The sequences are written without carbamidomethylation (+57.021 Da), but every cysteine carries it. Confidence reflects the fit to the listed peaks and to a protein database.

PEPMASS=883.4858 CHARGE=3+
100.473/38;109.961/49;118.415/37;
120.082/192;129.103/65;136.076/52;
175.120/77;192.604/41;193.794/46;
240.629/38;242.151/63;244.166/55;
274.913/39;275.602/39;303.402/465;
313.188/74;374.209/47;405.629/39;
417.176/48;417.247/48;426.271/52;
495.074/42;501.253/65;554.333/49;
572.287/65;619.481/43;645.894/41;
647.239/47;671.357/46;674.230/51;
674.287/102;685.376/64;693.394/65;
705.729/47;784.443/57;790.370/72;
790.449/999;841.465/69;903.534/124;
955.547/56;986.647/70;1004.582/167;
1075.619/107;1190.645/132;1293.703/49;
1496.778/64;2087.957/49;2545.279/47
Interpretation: IGIAAQMVGLAQGTFDATIPYLLER
Probability correct: 0.90
Modifications: none
Calculated monoisotopic mass: 2647.4044 Da
Precursor error: +11.8 ppm
Explained intensity: 57%
Cleavages seen: 13 of 24
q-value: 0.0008
Neutral mass: 2647.436 Da
Order not fixed by the main ion series: I1-A5, L10-F15, Y21-L22, L23-E24
Annotated peaks:
mz,ion
175.120,y1
417.247,y3
693.394,y5
790.449,y6
903.534,y7
1004.582,y8
1075.619,y9
1190.645,y10
426.271,b5
554.333,b6
685.376,b7
784.443,b8
841.465,b9
1293.703,b14-H2O
242.151,int(GIA)
313.188,int(LAQ)
374.209,int(IPY)
120.082,imm F
136.076,imm Y

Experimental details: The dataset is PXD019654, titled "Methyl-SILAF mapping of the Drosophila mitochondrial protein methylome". The sample is from Drosophila melanogaster. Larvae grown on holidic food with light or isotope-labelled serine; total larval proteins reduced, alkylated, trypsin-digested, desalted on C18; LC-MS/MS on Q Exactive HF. Proteins were proteolysed with trypsin. Peptide fragmentation: HCD.